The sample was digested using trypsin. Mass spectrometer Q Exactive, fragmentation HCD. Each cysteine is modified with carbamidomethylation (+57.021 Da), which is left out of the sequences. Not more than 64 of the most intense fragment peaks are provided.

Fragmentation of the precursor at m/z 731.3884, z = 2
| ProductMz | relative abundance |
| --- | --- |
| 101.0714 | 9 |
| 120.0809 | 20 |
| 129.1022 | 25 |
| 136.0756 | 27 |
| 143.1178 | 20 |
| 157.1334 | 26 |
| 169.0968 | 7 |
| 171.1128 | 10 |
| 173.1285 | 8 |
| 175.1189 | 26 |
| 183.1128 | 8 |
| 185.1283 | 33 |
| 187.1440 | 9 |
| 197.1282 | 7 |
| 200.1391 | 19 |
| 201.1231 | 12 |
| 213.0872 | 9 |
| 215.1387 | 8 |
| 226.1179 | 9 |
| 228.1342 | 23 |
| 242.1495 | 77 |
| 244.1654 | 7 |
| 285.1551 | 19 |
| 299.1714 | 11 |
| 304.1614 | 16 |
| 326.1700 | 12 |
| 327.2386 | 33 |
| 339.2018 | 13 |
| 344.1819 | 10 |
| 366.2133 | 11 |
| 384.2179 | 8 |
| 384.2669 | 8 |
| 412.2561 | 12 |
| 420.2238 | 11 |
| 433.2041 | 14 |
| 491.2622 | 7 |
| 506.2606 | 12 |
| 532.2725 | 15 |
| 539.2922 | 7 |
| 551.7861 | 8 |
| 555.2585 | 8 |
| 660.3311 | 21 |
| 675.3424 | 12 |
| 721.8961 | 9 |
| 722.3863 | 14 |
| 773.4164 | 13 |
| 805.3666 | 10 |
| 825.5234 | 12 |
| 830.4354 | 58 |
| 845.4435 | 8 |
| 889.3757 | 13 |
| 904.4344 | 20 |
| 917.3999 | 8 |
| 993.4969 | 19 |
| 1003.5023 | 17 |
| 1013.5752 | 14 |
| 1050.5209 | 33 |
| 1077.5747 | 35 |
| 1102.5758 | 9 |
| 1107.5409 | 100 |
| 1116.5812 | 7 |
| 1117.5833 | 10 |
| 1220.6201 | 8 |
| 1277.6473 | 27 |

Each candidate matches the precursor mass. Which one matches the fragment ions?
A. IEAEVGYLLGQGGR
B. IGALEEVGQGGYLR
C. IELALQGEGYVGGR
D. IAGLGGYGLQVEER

Choice D (IAGLGGYGLQVEER). Per candidate, the matched b and y ions number 1 for A, 5 for B, 1 for C and 15 for D.

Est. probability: 0.99
Peak labels: 101.07 [immonium Q], 136.08 [immonium Y], 143.12 [internal GL-CO], 157.13 [a2], 171.11 [internal GL], 175.12 [y1], 185.13 [b2], 200.14 [internal QV-CO], 228.13 [internal QV], 242.15 [b3], 285.16 [internal GLGG], 299.17 [internal GLQ], 304.16 [y2], 412.26 [b5], 433.20 [y3], 532.27 [y4], 660.33 [y5], 722.39 [parent-H2O++], 773.42 [y6], 830.44 [y7], 993.50 [y8], 1050.52 [y9], 1107.54 [y10], 1220.62 [y11], 1277.65 [y12]